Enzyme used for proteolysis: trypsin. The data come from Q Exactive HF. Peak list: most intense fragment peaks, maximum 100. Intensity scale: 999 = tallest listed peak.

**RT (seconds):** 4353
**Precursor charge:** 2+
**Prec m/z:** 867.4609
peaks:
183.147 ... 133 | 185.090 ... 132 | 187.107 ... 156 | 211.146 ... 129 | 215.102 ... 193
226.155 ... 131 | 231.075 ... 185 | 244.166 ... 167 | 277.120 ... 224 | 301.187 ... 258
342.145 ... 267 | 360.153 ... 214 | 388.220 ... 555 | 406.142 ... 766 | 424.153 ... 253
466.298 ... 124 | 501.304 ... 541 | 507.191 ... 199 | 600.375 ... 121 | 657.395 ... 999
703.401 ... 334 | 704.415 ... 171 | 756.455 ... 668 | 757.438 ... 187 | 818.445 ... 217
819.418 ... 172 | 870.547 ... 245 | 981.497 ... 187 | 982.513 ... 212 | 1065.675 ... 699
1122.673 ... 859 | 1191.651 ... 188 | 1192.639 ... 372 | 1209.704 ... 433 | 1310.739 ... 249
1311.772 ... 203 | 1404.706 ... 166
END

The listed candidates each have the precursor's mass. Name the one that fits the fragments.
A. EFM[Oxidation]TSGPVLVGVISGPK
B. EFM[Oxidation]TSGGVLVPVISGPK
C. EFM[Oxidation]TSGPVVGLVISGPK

Pick A, EFM[Oxidation]TSGPVLVGVISGPK. The number of matched b and y ions is 12 for A, 10 for B and 10 for C.

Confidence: confident
Peak labels: 226.155 y2-H2O+ | 244.166 y2+ | 277.120 b2+ | 301.187 y3+ | 388.220 y4+ | 406.142 b3-H2O+ | 424.153 b3+ | 501.304 y5+ | 507.191 b4-H2O+ | 600.375 y6+ | 657.395 y7+ | 756.455 y8+ | 1065.675 y11+ | 1122.673 y12+ | 1209.704 y13+